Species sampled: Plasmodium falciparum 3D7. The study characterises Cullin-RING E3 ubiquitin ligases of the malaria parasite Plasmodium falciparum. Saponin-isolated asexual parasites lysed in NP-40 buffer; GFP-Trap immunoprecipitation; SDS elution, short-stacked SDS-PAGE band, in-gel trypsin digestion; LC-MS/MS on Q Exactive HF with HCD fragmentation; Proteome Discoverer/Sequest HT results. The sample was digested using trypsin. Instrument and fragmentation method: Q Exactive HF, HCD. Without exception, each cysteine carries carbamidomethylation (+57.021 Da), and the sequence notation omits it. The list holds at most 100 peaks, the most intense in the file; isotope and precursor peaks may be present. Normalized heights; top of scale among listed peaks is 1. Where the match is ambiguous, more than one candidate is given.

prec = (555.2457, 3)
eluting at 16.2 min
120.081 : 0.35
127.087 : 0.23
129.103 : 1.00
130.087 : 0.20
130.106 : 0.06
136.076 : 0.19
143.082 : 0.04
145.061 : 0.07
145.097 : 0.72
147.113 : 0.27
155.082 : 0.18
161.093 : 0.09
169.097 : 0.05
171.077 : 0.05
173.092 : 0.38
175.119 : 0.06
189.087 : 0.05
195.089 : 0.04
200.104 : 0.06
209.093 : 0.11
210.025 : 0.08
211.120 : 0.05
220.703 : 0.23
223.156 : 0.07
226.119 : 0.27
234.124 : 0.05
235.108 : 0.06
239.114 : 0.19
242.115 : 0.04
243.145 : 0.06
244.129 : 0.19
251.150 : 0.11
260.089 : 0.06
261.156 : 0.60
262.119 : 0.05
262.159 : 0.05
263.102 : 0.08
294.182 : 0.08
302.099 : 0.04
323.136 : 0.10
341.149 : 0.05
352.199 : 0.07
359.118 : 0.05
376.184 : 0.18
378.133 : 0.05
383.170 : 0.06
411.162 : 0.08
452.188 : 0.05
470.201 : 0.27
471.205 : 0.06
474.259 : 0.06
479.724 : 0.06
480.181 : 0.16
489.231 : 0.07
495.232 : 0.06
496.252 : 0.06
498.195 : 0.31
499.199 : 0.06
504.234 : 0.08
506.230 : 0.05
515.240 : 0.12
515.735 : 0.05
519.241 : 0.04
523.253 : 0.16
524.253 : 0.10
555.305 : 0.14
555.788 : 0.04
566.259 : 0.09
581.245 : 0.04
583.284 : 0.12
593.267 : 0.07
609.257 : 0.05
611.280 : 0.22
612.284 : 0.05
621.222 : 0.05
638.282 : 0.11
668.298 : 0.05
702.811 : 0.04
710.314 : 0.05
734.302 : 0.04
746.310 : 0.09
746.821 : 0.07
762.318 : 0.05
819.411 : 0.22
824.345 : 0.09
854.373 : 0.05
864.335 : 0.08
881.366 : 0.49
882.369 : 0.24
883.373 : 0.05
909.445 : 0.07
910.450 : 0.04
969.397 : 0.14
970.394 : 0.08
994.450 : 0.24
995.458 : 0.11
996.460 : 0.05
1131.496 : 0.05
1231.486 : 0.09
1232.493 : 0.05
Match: ATSGDTHLGGEDFDNK (confident)
PTMs: none; Error: +1.9 ppm; Intensity explained: 52%; Bonds covered: 11 of 15; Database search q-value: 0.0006; From protein: Heat shock 70 kDa protein (PF3D7_0831700, K7NTP5); Position in protein: 251-266; Taxon: Plasmodium falciparum; Observed mass: 1662.715 Da
Annotation: 147.113 y1, 261.156 y2, 376.184 y3, 523.253 y4, 638.282 y5, 824.345 y7, 881.366 y8, 994.450 y9, 566.259 y10++, 702.811 y13++, 173.092 b2, 129.103 y1-H2O, 130.087 y1-NH3, 243.145 y2-H2O, 244.129 y2-NH3, 506.230 y4-NH3, 864.335 y8-NH3, 155.082 b2-H2O, 242.115 b3-H2O, 145.097 a2, 260.089 int. SGD, 302.099 int. GED, 352.199 int. THL, 378.133 int. DFD, 411.162 int. GDTH, 120.081 F immonium, 130.106 y1-H2O isotope, 262.159 y2 isotope, 524.253 y4 isotope, 882.369 y8 isotope, 883.373 y8 2nd isotope, 995.458 y9 isotope, 996.460 y9 2nd isotope